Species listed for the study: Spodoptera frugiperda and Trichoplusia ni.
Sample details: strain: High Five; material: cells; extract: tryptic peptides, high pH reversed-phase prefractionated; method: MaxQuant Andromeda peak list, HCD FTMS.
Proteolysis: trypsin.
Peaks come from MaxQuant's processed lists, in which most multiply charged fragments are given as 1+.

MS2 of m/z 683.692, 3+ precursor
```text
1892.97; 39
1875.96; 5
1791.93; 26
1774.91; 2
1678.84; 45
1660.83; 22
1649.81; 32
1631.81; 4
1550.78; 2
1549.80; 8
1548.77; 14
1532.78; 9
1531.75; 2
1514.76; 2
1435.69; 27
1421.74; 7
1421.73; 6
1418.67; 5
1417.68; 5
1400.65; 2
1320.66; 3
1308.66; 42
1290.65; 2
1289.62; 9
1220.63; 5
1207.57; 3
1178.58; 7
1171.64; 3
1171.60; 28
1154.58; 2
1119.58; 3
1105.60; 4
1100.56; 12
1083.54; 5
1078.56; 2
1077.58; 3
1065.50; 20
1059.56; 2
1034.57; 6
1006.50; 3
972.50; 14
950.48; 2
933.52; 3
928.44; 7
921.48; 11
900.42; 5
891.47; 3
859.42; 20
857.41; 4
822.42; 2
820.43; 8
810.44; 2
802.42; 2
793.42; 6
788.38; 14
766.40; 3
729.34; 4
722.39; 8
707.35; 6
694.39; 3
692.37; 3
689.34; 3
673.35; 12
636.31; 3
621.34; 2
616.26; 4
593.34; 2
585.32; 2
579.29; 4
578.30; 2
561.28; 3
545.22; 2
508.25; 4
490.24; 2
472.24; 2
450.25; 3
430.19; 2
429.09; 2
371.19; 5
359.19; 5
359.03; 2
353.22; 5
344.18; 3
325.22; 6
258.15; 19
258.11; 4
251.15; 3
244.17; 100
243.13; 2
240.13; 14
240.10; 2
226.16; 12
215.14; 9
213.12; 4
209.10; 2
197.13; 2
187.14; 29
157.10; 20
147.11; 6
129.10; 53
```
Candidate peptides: {"GVTLEQLHAQLADSNLDPK": "very strong"}
PTMs: none
Elemental formula: C88H145N25O31
Theoretical neutral mass: 2048.0538 Da
Intensity explained: 68%
Cleavages seen: 15 of 18
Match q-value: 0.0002
Taxon: Trichoplusia ni
Observed mass: 2048.054 Da
Order not fixed by the main ion series: G1-V2, S14-L16
Labelled peaks: 129.10 a2 | 147.11 y1 | 157.10 b2 | 187.14 TL-CO internal | 197.13 TL-H2O internal | 209.10 HA internal | 215.14 TL internal | 226.16 y2-H2O | 240.10 EQ-H2O internal | 240.13 b3-H2O | 243.13 LE internal | 244.17 y2 | 251.15 LH internal | 258.11 EQ internal | 258.15 b3 | 344.18 TLE internal | 353.22 b4-H2O | 359.19 y3 | 450.25 QLHA internal | 472.24 TLEQ internal | 508.25 EQLH internal | 673.35 y6 | 766.40 y14-H2O(2+) | 788.38 y7 | 859.42 y8 | 972.50 y9 | 1059.56 b10-H2O | 1077.58 b10 | 1083.54 y10-NH3 | 1100.56 y10 | 1154.58 y11-NH3 | 1171.60 y11 | 1290.65 y12-H2O | 1308.66 y12 | 1421.74 y13 | 1532.78 y14-NH3 | 1549.80 y14 | 1660.83 y15-H2O | 1678.84 y15 | 1774.91 y16-NH3 | 1791.93 y16 | 1875.96 y17-NH3 | 1892.97 y17